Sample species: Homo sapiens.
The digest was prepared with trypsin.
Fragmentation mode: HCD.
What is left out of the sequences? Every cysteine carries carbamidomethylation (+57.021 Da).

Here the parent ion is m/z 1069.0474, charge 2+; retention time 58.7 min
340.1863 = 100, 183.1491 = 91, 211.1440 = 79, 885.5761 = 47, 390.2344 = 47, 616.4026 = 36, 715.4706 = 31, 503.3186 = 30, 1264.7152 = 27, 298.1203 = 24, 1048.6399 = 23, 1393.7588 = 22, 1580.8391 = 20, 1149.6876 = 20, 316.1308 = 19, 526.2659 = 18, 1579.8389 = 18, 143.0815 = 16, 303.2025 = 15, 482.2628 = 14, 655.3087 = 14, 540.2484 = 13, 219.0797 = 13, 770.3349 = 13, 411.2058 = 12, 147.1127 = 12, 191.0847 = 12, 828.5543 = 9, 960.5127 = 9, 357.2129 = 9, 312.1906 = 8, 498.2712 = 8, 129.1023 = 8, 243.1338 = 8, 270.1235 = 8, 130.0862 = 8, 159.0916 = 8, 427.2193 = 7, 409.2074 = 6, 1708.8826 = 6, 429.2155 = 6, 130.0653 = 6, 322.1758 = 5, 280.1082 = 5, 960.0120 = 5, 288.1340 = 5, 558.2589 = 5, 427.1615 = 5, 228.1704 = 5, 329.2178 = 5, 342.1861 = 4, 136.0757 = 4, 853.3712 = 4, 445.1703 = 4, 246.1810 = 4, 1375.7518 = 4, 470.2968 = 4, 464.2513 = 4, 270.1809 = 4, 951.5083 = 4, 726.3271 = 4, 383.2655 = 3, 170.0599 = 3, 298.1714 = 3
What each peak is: 147.11 (y1), 246.18 (y2), 303.20 (y3), 390.23 (y4), 503.32 (y5), 616.40 (y6), 715.47 (y7), 828.55 (y8), 885.58 (y9), 1048.64 (y10), 1149.69 (y11), 1264.72 (y12), 1393.76 (y13), 1579.84 (y14), 1708.88 (y15), 960.01 (y17^2+), 219.08 (b2), 316.13 (b3), 429.22 (b4), 558.26 (b5), 129.10 (y1-H2O), 130.09 (y1-NH3), 228.17 (y2-H2O), 1375.75 (y13-H2O), 298.12 (b3-H2O), 411.21 (b4-H2O), 540.25 (b5-H2O), 726.33 (b6-H2O), 191.08 (a2), 288.13 (a3), 183.15 (int PL-CO), 211.14 (int PL), 243.13 (int LE), 270.18 (int GIV), 322.18 (int PLE-H2O), 340.19 (int PLE), 342.19 (int MPL), 357.21 (int LSGV), 383.27 (int GIVL), 427.16 (int EWE-H2O), 445.17 (int EWE), 526.27 (int PLEW), 655.31 (int PLEWE), 770.33 (int PLEWED), 136.08 (imm(Y)), 159.09 (imm(W)), 960.51 (y17^2+ isotope), 1580.84 (y14 isotope)
Best candidate: SMPLEWEDTYGIVLLSGVK
Assignment confidence: 99%
Competing matches: none
Theoretical neutral mass: 2136.0813 Da; Precursor mass error: -0.5 ppm; Explained intensity: 89%; Bonds covered: 17 of 18; Protein match: Tumor necrosis factor ligand superfamily member 6 (FASLG, P48023); Residues: 157-175; Protein's organism: Homo sapiens; Order not fixed by the main ion series: S1-M2